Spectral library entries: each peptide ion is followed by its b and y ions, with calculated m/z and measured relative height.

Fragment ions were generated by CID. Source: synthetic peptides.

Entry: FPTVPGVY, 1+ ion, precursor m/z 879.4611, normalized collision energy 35
281.150[3] y2
346.176[2] b3
435.224[100] y4
445.245[15] b4
534.292[8] y5
542.297[1] b5
599.319[6] b6
635.340[1] y6
698.387[42] b7
732.393[3] y7

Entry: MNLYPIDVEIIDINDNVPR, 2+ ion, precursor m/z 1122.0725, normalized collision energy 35
359.175[6] b3
371.240[2] y3
485.283[4] y4
522.238[14] b4
528.278[2] y9^2
584.820[2] y10^2
600.310[7] y5
619.291[4] b5
649.341[2] y11^2
698.875[3] y12^2
714.353[25] y6
732.375[8] b6
756.389[2] y13^2
812.931[3] y14^2
827.437[19] y7
847.402[9] b7
861.457[20] y15^2
942.464[85] y8
946.470[6] b8
999.531[9] y17^2
1055.548[41] y9
1056.552[14] y18^2
1075.513[11] b9
1168.632[28] y10
1188.597[10] b10
1297.675[33] y11
1301.681[17] b11
1396.743[20] y12
1416.708[4] b12
1511.770[22] y13
1529.792[12] b13
1624.854[1] y14
1643.835[2] b14
1721.907[100] y15
1758.862[5] b15
1884.970[6] y16
1971.973[11] b17

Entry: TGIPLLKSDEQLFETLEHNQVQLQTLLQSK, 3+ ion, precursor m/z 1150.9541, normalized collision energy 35
475.287[15] y4
482.297[10] b5
588.372[10] y5
595.381[15] b6
689.419[15] y6
723.476[10] b7
768.928[25] y13^2
786.419[5] b14^2
810.508[5] b8
817.478[10] y7
833.450[5] y14^2
836.943[5] b15^2
889.992[5] y15^2
925.535[10] b9
930.562[15] y8
940.515[25] y16^2
1005.037[10] y17^2
1026.536[20] b18^2
1054.578[65] b10
1058.620[35] y9
1078.571[20] y18^2
1083.557[25] b19^2
1157.689[10] y10
1182.636[15] b11
1197.121[30] b21^2
1199.142[20] y20^2
1261.150[15] b22^2
1263.664[25] y21^2
1285.747[20] y11
1295.721[15] b12
1317.692[10] b23^2
1321.177[10] y22^2
1364.693[100] y23^2
1381.722[20] b24^2
1399.790[25] y12
1428.740[80] y24^2
1432.245[10] b25^2
1485.283[35] y25^2
1488.787[20] b26^2
1536.849[25] y13
1541.825[10] y26^2
1545.329[5] b27^2
1571.832[10] b14
1590.351[10] y27^2
1609.359[15] b28^2
1665.892[10] y14
1672.879[5] b15

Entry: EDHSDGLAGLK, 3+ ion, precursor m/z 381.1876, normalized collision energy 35
147.113[4] y1
194.631[29] y4^2
251.173[5] y5^2
260.197[4] y2
317.218[54] y3
388.255[100] y4
413.172[4] b8^2
501.340[4] y5
558.361[2] y6
641.216[1] b6
754.300[2] b7

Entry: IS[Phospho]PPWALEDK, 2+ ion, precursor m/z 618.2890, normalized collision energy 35
262.140[14] y2
281.090[36] b2
381.195[2] y6^2
391.182[15] y3
475.195[5] b4
478.248[98] y8^2
504.266[13] y4
561.747[15] y9^2
575.304[36] y5
661.275[4] b5
732.312[4] b6
761.383[5] y6
858.436[17] y7
955.488[100] y8
974.438[7] b8
1089.465[5] b9
1122.487[3] y9

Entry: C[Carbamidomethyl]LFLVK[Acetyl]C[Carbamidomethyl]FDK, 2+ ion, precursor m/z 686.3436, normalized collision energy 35
262.140[4] y2
274.122[21] b2
409.208[7] y3
421.190[64] b3
476.252[1] y7^2
534.274[26] b4
549.786[9] y8^2
569.239[39] y4
606.328[2] y9^2
633.343[38] b5
739.344[100] y5
803.448[24] b6
838.413[77] y6
951.497[65] y7
963.479[6] b7
1098.565[91] y8
1110.547[9] b8
1211.649[1] y9
1225.574[13] b9

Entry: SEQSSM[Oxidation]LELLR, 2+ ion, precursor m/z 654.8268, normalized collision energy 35
217.082[8] b2
288.203[20] y2
345.140[13] b3
401.287[43] y3
432.173[10] b4
482.760[2] y8^2
519.205[4] b5
530.330[31] y4
546.790[100] y9^2
611.311[3] y10^2
643.414[23] y5
666.240[4] b6
779.324[13] b7
790.449[19] y6
877.481[27] y7
908.367[23] b8
964.513[55] y8
1021.451[17] b9
1092.572[17] y9
1134.535[29] b10

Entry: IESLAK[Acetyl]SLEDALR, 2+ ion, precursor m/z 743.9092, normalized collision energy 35
243.134[8] b2
288.203[10] y2
330.166[5] b3
359.240[8] y3
443.250[3] b4
474.267[26] y4
487.269[3] y8^2
514.287[8] b5
522.788[7] y9^2
579.330[3] y10^2
600.311[2] b11^2
603.310[38] y5
622.846[24] y11^2
656.853[4] b12^2
684.393[26] b6
687.367[8] y12^2
716.394[25] y6
771.425[3] b7
803.426[100] y7
884.509[10] b8
973.531[52] y8
1013.551[15] b9
1044.568[39] y9
1128.578[13] b10
1157.652[10] y10
1199.615[11] b11
1244.684[23] y11
1312.699[12] b12

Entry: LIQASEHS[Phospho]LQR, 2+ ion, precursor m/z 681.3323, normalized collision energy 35
227.175[20] b2
303.178[42] y2
355.234[76] b3
360.663[4] y5^2
416.262[49] y3
425.184[11] y6^2
426.271[38] b4
468.700[14] y7^2
473.705[2] b8^2
504.219[19] y8^2
513.303[18] b5
530.247[2] b9^2
568.248[62] y9^2
583.260[71] y4
594.276[9] b10^2
624.790[81] y10^2
642.346[28] b6
720.319[39] y5
779.405[52] b7
849.361[18] y6
936.393[97] y7
946.403[7] b8
1007.431[100] y8
1059.487[10] b9
1135.489[4] y9
1187.546[47] b10